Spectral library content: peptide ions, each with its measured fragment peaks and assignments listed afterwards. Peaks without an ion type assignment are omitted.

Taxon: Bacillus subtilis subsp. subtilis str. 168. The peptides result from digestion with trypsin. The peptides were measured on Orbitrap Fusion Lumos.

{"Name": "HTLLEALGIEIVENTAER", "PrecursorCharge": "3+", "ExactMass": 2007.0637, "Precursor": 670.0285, "Mz": [175.119,215.139,243.134,300.155,304.162,375.199,389.727,409.703,418.237,466.246,474.779,476.246,530.768,539.300,590.289,595.843,645.377,664.025,701.323,702.304,709.898,719.332,778.446,801.373,817.444,818.400,835.467,931.484,948.551,1060.527,1077.594,1190.677], "RelativeIntensity": [12,6,6,9,13,15,11,6,26,11,31,12,11,40,42,52,28,27,9,7,12,93,23,9,15,100,76,46,25,34,68,22], "annotation": ["y(1)","internal-TL","internal-LE","internal-GIE","y(2)","y(3)","b(7) 2+","y(7) 2+","b(8) 2+","y(8) 2+","b(9) 2+","y(4)","y(9) 2+","b(10) 2+","y(5)","b(11) 2+","b(12) 2+","precursor-H2O 3+","y(6)-H2O","y(6)-NH3","b(13) 2+","y(6)","b(7)","y(7)-NH3","b(15) 2+","y(7)","b(8)","y(8)","b(9)","y(9)","b(10)","b(11)"]}
Confidence in the match: 0.99